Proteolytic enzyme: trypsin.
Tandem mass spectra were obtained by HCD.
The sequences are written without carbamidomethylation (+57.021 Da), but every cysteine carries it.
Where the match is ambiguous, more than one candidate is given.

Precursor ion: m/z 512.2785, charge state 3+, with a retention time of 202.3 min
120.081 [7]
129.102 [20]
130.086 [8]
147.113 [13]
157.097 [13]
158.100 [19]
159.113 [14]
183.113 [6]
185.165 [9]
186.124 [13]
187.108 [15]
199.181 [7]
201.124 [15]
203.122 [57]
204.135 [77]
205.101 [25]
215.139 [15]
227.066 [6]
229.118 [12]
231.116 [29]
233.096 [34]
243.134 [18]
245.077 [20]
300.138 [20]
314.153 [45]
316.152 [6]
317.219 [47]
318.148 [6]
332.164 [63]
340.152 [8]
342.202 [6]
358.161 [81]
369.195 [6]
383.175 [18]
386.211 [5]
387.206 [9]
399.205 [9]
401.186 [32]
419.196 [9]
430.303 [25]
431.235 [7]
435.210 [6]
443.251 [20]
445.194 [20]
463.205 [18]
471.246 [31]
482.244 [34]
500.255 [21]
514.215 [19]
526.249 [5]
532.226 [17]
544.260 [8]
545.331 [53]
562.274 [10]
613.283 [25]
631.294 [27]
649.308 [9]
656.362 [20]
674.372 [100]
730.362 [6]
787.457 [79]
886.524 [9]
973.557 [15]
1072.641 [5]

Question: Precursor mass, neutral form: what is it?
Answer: 1533.814 Da, obtained as 3 × (m/z − 1.00728).

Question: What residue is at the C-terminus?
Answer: The residue is lysine (K).

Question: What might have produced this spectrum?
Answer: MVTMVSVLEDLIGK (prob. 99%)

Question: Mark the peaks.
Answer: [(674.372, "y6"), (358.161, "LED internal"), (787.457, "y7"), (204.135, "y2"), (332.164, "b3"), (203.122, "a2"), (545.331, "y5"), (317.219, "y3"), (314.153, "b3-H2O"), (233.096, "TM internal"), (471.246, "LEDL internal"), (231.116, "b2"), (631.294, "b6-H2O"), (430.303, "y4"), (205.101, "TM-CO internal"), (245.077, "ED internal"), (656.362, "y6-H2O"), (445.194, "b4-H2O"), (129.102, "y1-H2O"), (300.138, "MVS-H2O internal"), (243.134, "LE internal"), (463.205, "b4"), (973.557, "y9"), (215.139, "LE-CO internal"), (201.124, "VT internal"), (187.108, "y2-NH3"), (159.113, "y3 2+"), (186.124, "y2-H2O"), (147.113, "y1"), (229.118, "DL internal"), (562.274, "b5"), (649.308, "b6"), (886.524, "y8"), (419.196, "TMVS internal"), (544.260, "b5-H2O"), (130.086, "y1-NH3"), (340.152, "LED-H2O internal"), (431.235, "VTMV internal"), (227.066, "ED-H2O internal"), (318.148, "MVS internal"), (342.202, "VLE internal"), (730.362, "b7-H2O"), (435.210, "a4"), (183.113, "VT-H2O internal")]

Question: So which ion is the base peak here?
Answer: The ion y6 accounts for m/z 674.372: the last 6 residues (EDLIGK), charge 1+.

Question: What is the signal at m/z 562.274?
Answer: For m/z 562.274, the assignment is b5: the first 5 residues (MVTMV), charge 1+.